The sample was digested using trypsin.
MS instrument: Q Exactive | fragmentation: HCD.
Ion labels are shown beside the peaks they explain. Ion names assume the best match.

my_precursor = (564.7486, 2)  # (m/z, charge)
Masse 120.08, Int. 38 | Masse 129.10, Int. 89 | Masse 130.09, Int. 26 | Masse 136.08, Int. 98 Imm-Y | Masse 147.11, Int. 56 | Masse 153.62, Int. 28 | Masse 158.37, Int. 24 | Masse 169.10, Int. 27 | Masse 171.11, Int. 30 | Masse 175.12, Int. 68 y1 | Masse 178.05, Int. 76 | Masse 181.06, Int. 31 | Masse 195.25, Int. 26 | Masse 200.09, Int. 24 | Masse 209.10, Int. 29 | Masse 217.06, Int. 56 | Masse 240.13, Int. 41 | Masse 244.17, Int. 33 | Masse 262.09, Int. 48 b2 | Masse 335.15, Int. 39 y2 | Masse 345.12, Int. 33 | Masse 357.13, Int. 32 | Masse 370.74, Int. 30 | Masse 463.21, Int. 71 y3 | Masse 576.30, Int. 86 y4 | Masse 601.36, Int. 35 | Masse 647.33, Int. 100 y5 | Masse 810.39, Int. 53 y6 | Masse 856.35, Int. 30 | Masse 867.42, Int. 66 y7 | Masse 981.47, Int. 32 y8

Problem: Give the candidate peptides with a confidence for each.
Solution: {"M[Oxidation]NGYAIQC[Carbamidomethyl]R": "99%"}